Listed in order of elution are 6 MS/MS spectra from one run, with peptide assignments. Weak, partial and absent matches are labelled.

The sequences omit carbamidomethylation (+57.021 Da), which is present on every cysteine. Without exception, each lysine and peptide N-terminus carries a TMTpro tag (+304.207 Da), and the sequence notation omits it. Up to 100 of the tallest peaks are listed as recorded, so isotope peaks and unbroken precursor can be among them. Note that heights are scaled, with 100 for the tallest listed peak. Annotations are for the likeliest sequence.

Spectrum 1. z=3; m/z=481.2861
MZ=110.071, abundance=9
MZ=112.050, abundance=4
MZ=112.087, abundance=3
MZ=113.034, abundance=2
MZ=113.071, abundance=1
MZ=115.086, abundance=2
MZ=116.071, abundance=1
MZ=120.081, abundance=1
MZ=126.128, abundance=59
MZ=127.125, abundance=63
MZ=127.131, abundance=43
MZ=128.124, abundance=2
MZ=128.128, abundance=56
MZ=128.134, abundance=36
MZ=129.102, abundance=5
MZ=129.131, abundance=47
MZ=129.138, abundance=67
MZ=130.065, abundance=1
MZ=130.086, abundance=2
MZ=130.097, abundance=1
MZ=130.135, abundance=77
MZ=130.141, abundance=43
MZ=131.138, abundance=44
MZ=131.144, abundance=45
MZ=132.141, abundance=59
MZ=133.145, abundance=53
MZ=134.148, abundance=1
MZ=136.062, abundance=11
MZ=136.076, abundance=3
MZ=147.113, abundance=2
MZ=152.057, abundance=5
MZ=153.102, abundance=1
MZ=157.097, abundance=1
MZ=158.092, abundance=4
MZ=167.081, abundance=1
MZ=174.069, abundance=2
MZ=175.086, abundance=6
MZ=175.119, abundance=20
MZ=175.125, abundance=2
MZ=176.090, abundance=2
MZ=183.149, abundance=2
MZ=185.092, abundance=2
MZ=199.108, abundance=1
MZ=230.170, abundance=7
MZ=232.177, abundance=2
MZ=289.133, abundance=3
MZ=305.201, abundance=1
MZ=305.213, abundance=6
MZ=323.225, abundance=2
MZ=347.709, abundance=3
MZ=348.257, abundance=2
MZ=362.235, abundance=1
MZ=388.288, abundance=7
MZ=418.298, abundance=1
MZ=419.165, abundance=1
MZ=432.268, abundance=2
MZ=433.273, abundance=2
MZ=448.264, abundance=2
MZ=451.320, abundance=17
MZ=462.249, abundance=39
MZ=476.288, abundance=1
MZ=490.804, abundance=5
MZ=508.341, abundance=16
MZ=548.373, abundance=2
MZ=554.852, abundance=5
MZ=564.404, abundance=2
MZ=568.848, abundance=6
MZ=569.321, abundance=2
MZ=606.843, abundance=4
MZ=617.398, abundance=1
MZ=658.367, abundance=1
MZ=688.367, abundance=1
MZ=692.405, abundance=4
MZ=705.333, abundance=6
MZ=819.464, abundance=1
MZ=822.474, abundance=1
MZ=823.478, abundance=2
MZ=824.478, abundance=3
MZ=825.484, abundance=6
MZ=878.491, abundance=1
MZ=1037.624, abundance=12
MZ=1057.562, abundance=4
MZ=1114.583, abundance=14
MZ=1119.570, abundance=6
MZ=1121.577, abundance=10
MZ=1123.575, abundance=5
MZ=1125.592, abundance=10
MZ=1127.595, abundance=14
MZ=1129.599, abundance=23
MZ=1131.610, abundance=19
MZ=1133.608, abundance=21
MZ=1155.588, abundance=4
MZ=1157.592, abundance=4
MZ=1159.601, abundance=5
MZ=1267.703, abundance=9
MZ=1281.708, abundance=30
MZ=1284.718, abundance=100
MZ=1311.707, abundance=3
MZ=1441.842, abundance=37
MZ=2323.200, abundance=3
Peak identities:
175.119  y1 +R
462.249  y4 +GVM
705.333  y7 +GAD
490.804  b4²⁺
1037.624  b5 +G
568.848  b6²⁺ +V
158.092  y1-NH3
289.133  y2-NH3
1441.842  precursor
112.087  Imm-R-NH3
305.213  intact tag
126.128  tag reporter
127.125  tag reporter
127.131  tag reporter
128.124  tag reporter
128.128  tag reporter
128.134  tag reporter
129.131  tag reporter
129.138  tag reporter
130.135  tag reporter
130.141  tag reporter
131.138  tag reporter
131.144  tag reporter
132.141  tag reporter
133.145  tag reporter
134.148  tag reporter
Leading candidate: KGADGVMR
Est. probability: 95%
Mods: only the fixed ones; Chemical formula: C49[13C]14H110N14[15N]4O17S; Calculated mass: 1440.8368 Da; Intensity explained: 64%; Source protein: Clathrin coat assembly protein AP180 (Snap91, Q05140); Location: 150-157

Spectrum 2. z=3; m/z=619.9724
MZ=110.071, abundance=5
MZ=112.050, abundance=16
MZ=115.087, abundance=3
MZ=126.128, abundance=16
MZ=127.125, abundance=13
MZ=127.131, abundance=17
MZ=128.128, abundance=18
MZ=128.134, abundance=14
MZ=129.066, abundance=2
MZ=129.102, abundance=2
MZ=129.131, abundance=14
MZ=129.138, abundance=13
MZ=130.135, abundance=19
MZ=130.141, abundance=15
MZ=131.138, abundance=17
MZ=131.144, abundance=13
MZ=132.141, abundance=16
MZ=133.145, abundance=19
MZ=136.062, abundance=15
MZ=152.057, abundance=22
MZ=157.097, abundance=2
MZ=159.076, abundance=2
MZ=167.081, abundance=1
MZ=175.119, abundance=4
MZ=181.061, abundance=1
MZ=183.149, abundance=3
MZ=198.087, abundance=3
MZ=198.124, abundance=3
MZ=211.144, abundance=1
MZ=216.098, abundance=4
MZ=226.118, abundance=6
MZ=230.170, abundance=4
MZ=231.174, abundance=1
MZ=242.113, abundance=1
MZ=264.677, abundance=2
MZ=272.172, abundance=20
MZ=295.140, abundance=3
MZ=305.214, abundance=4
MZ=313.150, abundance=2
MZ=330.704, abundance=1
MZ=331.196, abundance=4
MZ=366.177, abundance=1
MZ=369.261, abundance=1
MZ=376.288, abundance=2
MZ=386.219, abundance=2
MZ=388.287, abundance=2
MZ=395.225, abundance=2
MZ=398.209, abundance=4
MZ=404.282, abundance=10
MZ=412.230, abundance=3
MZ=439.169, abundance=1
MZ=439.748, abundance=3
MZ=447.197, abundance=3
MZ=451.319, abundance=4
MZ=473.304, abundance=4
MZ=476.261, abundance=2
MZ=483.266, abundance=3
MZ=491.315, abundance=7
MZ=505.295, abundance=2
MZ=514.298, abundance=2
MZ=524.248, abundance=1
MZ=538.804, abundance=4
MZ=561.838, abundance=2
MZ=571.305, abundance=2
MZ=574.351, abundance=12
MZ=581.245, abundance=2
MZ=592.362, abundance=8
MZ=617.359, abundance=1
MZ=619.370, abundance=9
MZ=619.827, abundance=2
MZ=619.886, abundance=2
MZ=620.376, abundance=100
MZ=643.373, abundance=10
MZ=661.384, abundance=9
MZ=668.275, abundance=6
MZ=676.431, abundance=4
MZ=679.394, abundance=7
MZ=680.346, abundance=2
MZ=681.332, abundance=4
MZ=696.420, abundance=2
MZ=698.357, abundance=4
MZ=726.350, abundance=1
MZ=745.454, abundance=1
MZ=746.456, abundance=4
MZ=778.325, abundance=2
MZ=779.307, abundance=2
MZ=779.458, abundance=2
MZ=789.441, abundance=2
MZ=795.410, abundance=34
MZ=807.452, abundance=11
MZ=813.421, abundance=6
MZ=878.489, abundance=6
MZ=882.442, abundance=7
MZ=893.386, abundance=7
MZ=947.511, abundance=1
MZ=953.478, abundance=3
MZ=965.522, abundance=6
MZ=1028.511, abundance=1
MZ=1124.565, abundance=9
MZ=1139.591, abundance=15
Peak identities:
175.119  y1 +R
272.172  y2 +P
439.169  y3 +S(+79.97)
581.245  y5 +AA
668.275  y6 +S
893.386  y8 +PQ
447.197  y8²⁺
404.282  b1 +V
491.315  b2 +S
592.362  b3 +T
679.394  b4 +S
807.452  b5 +Q
878.489  b6 +A
965.522  b7 +S
412.230  y4-H3PO4
483.266  y5-H3PO4
698.357  y7-H3PO4
778.325  y7-H2O
779.307  y7-NH3
795.410  y8-H3PO4
398.209  y8-H3PO4²⁺
882.442  y9-H3PO4
953.478  y10-H3PO4
473.304  b2-H2O
574.351  b3-H2O
661.384  b4-H2O
789.441  b5-H2O
947.511  b7-H2O
376.288  a1
779.458  a5
159.076  int(AS)
198.087  int(SQ-H2O)
198.124  int(PQ-CO)
216.098  int(SQ)
226.118  int(PQ)
295.140  int(SPQ-H2O)
313.150  int(SPQ)
305.214  intact tag
126.128  tag reporter
127.125  tag reporter
127.131  tag reporter
128.128  tag reporter
128.134  tag reporter
129.131  tag reporter
129.138  tag reporter
130.135  tag reporter
130.141  tag reporter
131.138  tag reporter
131.144  tag reporter
132.141  tag reporter
133.145  tag reporter
Leading candidate: VSTSQASPQSAAS(+79.97)PR
Est. probability: 99%
Mods: phosphorylation on S13; Chemical formula: C67[13C]7H126N21[15N]2O30P; Calculated mass: 1856.8954 Da; Intensity explained: 59%; Source protein: RB1-inducible coiled-coil protein 1 (Rb1cc1, D3ZHK4); Location: 640-654

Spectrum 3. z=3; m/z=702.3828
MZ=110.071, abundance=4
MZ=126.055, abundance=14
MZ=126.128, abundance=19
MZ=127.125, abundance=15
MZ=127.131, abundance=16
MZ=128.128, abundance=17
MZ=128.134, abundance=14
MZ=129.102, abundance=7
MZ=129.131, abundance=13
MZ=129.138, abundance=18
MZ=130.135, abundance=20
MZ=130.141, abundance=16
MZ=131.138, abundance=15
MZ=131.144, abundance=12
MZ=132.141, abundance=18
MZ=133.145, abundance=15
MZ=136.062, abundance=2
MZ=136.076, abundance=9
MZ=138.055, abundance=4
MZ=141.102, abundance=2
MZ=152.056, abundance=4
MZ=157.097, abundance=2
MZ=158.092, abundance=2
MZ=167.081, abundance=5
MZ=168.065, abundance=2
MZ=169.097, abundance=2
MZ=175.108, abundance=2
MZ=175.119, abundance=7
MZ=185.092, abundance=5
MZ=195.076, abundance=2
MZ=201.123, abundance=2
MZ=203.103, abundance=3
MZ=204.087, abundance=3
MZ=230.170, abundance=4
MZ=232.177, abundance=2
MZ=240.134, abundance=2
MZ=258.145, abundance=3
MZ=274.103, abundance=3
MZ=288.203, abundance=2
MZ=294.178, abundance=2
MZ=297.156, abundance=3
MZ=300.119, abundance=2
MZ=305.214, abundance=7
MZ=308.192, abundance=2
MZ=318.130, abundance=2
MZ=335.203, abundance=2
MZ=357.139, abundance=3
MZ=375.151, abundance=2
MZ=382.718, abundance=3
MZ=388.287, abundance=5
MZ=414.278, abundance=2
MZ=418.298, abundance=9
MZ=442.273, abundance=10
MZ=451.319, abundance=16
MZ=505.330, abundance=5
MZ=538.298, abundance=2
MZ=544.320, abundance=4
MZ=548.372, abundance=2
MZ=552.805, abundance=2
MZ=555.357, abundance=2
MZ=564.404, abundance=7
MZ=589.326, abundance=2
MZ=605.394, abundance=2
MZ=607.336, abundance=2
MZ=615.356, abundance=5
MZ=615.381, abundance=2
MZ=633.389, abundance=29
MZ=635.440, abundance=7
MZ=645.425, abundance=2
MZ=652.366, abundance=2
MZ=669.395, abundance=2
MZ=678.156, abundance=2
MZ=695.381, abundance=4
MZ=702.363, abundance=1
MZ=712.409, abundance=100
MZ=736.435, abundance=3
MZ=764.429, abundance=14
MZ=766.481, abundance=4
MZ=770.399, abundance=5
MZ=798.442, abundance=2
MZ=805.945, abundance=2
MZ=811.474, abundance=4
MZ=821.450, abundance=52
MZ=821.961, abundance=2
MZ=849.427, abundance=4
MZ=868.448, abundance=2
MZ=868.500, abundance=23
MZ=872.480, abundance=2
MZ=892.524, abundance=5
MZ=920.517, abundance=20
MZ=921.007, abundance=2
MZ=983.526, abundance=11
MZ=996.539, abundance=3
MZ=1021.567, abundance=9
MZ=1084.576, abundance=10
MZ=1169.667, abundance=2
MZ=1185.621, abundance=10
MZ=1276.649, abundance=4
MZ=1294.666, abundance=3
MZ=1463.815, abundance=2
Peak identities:
175.119  y1 +R
288.203  y2 +L
544.320  y4 +QQ
615.356  y5 +A
712.409  y6 +P
811.474  y7 +V
868.500  y8 +G
983.526  y9 +D
1084.576  y10 +T
1185.621  y11 +T
418.298  b1 +L
505.330  b2 +S
633.389  b3 +Q
764.429  b4 +M
821.450  b5 +G
920.517  b6 +V
1021.567  b7 +T
1294.666  b10 +TDG
158.092  y1-NH3
695.381  y6-NH3
615.381  b3-H2O
1276.649  b10-H2O
605.394  a3
736.435  a4
892.524  a6
129.102  int(GV-CO)
141.102  int(PA-CO)
157.097  int(GV)
169.097  int(PA)
175.108  int(TT-CO)
185.092  int(TT-H2O)
201.123  int(VT)
203.103  int(TT)
240.134  int(GVT-H2O)
258.145  int(GVT)
274.103  int(TDG)
297.156  int(PAQ)
300.119  int(TTD-H2O)
318.130  int(TTD)
375.151  int(TTDG)
538.298  int(PAQQL)
305.214  intact tag
126.128  tag reporter
127.125  tag reporter
127.131  tag reporter
128.128  tag reporter
128.134  tag reporter
129.131  tag reporter
129.138  tag reporter
130.135  tag reporter
130.141  tag reporter
131.138  tag reporter
131.144  tag reporter
132.141  tag reporter
133.145  tag reporter
Leading candidate: LSQMGVTTDGVPAQQLR
Est. probability: 99%
Mods: only the fixed ones; Chemical formula: C83[13C]7H154N24[15N]2O29S; Calculated mass: 2104.1271 Da; Intensity explained: 79%; Source protein: Ras/Rap GTPase-activating protein SynGAP (Syngap1, Q9QUH6); Location: 906-922

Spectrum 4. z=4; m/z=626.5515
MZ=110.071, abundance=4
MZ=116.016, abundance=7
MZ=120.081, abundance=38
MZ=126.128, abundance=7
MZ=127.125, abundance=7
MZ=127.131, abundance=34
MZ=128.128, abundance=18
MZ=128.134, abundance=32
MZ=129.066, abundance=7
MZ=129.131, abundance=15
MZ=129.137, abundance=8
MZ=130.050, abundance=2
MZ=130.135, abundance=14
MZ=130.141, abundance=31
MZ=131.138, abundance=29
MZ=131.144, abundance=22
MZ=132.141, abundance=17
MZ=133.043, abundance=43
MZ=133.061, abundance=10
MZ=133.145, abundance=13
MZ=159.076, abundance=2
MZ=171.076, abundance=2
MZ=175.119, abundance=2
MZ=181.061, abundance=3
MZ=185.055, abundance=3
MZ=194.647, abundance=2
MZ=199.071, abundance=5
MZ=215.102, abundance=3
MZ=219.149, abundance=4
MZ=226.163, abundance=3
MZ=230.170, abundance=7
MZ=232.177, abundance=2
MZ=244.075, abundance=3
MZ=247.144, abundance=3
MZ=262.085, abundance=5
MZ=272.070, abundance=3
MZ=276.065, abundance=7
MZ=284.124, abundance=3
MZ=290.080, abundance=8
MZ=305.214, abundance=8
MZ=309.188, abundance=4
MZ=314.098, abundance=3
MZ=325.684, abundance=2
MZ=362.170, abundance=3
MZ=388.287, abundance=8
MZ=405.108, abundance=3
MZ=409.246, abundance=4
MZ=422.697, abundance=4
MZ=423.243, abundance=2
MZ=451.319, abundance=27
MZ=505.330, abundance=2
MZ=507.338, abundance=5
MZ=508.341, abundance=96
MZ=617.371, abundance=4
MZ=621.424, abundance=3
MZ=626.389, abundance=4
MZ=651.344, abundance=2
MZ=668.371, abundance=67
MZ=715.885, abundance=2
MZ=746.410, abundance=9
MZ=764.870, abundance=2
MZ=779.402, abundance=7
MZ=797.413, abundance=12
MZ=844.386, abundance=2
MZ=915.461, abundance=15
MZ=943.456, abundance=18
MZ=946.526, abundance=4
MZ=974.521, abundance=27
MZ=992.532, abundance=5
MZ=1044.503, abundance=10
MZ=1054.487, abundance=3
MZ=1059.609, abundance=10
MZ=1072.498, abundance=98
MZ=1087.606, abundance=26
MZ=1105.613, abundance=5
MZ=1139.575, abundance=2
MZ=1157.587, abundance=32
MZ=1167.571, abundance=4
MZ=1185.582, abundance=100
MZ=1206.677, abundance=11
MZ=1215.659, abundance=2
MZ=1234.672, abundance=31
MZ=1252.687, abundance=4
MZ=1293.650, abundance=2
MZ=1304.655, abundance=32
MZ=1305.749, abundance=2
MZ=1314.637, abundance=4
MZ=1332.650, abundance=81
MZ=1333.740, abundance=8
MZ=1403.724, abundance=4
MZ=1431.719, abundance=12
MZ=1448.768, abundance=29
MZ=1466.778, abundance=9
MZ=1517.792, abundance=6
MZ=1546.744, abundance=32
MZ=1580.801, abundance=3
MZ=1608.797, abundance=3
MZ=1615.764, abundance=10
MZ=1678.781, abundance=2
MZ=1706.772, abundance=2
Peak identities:
451.319  y1 +K
226.163  y1²⁺
508.341  y2 +G
668.371  y3 +C
797.413  y4 +E
844.386  b4
422.697  b4²⁺
943.456  b5 +V
1072.498  b6 +E
1185.582  b7 +I
1332.650  b8 +F
1431.719  b9 +V
1546.744  b10 +D
1706.772  b11 +C
651.344  y3-NH3
779.402  y4-H2O
617.371  b3-H3PO4
309.188  b3-H3PO4²⁺
746.410  b4-H3PO4
423.243  b5-H3PO4²⁺
974.521  b6-H3PO4
1054.487  b6-H2O
1087.606  b7-H3PO4
1167.571  b7-H2O
1234.672  b8-H3PO4
1314.637  b8-H2O
1333.740  b9-H3PO4
1448.768  b10-H3PO4
764.870  b10-H2O²⁺
1608.797  b11-H3PO4
915.461  a5
1044.503  a6
1157.587  a7
1304.655  a8
1403.724  a9
1678.781  a11
215.102  int(VD)
219.149  int(FV-CO)
247.144  int(FV)
262.085  int(CE-CO)
272.070  int(CE-H2O)
276.065  int(DC)
290.080  int(CE)
362.170  int(FVD)
405.108  int(DCE)
120.081  Imm-F
133.043  Imm-C(cam)
305.214  intact tag
126.128  tag reporter
127.125  tag reporter
127.131  tag reporter
128.128  tag reporter
128.134  tag reporter
129.131  tag reporter
129.137  tag reporter
130.135  tag reporter
130.141  tag reporter
131.138  tag reporter
131.144  tag reporter
132.141  tag reporter
133.145  tag reporter
Leading candidate: RS(+79.97)SEVEIFVDCECGK
Est. probability: 50%
Runners-up: RSS(+79.97)EVEIFVDCECGK [50%]
Source protein: Tryptophan 5-hydroxylase 2 (Tph2, Q8CGU9); Location: 97-111

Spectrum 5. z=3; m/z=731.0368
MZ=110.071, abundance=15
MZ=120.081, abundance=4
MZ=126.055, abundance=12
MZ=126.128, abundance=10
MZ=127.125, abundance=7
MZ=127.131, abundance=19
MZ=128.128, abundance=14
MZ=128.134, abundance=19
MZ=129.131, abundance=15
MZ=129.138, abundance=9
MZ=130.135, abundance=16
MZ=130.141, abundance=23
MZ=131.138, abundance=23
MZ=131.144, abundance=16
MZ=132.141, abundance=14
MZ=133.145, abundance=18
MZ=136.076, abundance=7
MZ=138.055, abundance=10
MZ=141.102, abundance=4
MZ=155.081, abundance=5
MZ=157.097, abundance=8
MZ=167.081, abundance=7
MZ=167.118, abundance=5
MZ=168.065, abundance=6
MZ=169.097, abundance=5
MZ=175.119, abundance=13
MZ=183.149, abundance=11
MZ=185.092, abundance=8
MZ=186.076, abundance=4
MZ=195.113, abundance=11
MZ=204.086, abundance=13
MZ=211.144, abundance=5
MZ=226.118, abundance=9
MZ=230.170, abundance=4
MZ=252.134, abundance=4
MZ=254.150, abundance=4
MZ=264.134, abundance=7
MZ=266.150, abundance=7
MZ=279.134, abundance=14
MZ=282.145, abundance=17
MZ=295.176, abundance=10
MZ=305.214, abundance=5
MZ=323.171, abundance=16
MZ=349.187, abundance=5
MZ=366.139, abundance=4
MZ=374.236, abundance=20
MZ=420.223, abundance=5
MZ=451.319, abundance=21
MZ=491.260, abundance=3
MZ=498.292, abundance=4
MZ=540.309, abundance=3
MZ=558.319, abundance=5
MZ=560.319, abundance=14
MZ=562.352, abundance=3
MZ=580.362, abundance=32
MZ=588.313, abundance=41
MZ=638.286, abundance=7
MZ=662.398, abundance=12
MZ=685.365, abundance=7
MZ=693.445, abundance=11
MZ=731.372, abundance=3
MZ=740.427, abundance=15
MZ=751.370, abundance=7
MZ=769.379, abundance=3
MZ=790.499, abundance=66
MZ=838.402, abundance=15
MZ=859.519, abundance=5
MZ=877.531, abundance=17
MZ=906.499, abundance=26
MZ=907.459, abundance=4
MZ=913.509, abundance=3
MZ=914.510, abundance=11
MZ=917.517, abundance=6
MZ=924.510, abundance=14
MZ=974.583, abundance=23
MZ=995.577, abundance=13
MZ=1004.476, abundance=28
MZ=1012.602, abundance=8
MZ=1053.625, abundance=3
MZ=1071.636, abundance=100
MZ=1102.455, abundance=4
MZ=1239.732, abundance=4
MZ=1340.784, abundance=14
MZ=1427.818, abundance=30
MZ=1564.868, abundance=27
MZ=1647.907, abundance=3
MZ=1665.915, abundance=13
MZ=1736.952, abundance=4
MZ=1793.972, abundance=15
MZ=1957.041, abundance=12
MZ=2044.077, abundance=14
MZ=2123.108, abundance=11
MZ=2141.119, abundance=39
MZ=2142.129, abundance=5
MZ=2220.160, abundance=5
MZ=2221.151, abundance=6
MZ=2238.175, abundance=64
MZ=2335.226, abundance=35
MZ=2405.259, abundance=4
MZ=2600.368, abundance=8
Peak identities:
451.319  y1 +K
580.362  y2 +E
693.445  y3 +I
790.499  y4 +P
877.531  y5 +S
974.583  y6 +P
1071.636  y7 +P
769.379  b4
562.352  y2-H2O
859.519  y5-H2O
1053.625  y7-H2O
558.319  b3-H3PO4
638.286  b3-H2O
751.370  b4-H2O
838.402  b5-H3PO4
1102.455  b7-H2O
264.134  int(PSP-H2O)
282.145  int(PSP)
305.214  intact tag
126.128  tag reporter
127.125  tag reporter
127.131  tag reporter
128.128  tag reporter
128.134  tag reporter
129.131  tag reporter
129.138  tag reporter
130.135  tag reporter
130.141  tag reporter
131.138  tag reporter
131.144  tag reporter
132.141  tag reporter
133.145  tag reporter
Leading candidate: S(+79.97)PSLS(+79.97)PSPPSPIEK
Est. probability: 85%
Runners-up: S(+79.97)PSLSPS(+79.97)PPSPIEK [15%]
Mods: phosphorylation on S1 and phosphorylation on S5; Chemical formula: C79[13C]14H155N17[15N]4O34P2; Calculated mass: 2190.0872 Da; Intensity explained: 42%; Source protein: Microtubule-associated protein 1B (Map1b, P15205); Location: 1248-1261

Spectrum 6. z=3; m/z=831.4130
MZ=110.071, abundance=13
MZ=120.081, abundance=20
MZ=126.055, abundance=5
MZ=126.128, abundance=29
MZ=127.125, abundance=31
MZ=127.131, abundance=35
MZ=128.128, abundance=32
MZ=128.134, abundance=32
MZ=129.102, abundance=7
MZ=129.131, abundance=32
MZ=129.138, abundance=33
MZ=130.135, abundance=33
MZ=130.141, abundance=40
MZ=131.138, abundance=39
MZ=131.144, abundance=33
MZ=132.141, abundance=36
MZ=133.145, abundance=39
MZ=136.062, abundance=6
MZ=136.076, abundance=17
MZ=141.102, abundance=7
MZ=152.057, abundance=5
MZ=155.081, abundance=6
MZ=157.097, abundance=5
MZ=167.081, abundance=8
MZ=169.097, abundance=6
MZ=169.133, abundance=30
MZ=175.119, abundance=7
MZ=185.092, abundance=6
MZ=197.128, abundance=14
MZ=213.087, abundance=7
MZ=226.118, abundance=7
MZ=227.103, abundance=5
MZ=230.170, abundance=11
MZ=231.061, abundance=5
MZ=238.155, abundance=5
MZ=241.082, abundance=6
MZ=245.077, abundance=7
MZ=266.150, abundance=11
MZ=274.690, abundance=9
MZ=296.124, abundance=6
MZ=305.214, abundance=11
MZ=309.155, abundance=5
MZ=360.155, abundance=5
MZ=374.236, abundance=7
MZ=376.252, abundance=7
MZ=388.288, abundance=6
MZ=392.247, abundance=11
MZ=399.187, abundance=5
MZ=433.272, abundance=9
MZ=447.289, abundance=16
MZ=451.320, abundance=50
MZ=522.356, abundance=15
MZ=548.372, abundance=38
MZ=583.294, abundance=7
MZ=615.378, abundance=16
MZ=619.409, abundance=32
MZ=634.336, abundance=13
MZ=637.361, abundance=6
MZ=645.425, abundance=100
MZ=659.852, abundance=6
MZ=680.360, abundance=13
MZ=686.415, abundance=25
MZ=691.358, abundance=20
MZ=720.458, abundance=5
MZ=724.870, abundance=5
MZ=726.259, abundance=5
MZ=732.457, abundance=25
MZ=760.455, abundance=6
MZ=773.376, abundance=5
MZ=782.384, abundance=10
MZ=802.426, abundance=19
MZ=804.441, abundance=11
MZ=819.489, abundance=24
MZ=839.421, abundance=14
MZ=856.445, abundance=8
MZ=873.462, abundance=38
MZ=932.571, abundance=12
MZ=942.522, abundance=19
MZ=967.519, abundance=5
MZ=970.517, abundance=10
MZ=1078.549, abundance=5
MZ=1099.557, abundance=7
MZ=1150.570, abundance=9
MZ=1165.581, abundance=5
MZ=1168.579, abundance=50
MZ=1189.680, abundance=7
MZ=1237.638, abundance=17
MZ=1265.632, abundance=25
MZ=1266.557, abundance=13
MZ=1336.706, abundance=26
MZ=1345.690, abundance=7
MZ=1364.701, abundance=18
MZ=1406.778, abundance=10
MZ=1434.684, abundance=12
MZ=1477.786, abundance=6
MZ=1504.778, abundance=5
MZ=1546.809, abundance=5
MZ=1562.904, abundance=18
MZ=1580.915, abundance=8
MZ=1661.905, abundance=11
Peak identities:
451.320  y1 +K
548.372  y2 +P
274.690  y2²⁺
645.425  y3 +P
732.457  y4 +S
819.489  y5 +S
932.571  y6 +L
392.247  b1 +S
691.358  b4 +PSD
804.441  b5 +L
873.462  b6-H3PO4
970.517  b7-H3PO4
1099.557  b8-H3PO4
1266.557  b9-H3PO4
305.214  intact tag
126.128  tag reporter
127.125  tag reporter
127.131  tag reporter
128.128  tag reporter
128.134  tag reporter
129.131  tag reporter
129.138  tag reporter
130.135  tag reporter
130.141  tag reporter
131.138  tag reporter
131.144  tag reporter
132.141  tag reporter
133.145  tag reporter
Leading candidate: SPSDLS(+79.97)PES(+79.97)PVLSSPPK
Est. probability: 99%
Mods: phosphorylation on S6 and phosphorylation on S9; Chemical formula: C91[13C]14H174N20[15N]4O40P2; Calculated mass: 2491.2145 Da; Intensity explained: 52%; Source protein: Stathmin-3 (Stmn3, Q9JHU6); Location: 60-76

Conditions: The sample comes from Rattus norvegicus. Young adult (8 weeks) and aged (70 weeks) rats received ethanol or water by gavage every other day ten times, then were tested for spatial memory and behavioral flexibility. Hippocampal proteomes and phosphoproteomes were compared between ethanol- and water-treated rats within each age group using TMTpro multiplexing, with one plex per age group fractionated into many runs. The sample: material: hippocampus; time: young adult (8 weeks old at start); extract: phosphopeptide enrichment; tmt mix: ethanol gavage and water gavage rats; fraction: 10. Digest: trypsin. MS/MS acquired on Q Exactive HF.